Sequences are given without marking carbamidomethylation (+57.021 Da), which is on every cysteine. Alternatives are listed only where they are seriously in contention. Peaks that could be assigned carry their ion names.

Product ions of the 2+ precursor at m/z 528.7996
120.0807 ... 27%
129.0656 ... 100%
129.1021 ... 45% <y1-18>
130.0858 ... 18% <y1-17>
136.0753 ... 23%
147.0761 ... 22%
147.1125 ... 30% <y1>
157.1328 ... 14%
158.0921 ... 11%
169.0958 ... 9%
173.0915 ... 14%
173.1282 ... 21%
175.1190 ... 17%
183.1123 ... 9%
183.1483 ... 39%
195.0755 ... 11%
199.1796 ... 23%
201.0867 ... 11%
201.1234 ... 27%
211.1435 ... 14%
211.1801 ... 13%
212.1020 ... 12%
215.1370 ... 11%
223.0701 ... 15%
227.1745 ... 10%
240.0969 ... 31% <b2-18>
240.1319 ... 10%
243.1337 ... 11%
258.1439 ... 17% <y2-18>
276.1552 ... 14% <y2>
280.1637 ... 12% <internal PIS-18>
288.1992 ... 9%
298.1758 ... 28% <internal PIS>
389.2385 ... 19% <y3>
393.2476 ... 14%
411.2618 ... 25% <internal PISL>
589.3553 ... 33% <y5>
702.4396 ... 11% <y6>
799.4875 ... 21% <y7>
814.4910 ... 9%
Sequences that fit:
  EQPISLLEK (almost certain, 99%)
Modifications: none
Molecular formula: C47H81N11O16
Precursor mass error: -1.5 ppm
Intensity explained: 38%
From protein: Plasmid-related protein (vagD, B4EZB9)

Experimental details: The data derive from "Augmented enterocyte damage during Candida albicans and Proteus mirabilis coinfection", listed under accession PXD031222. Species listed for the study: Candida albicans and Proteus mirabilis HI4320. Sample conditions: strain: HI4320; medium: KBM cell culture medium; treatment: none (unconditioned medium); time: 5 h. Cleaved with trypsin. Source instrument: Q Exactive HF.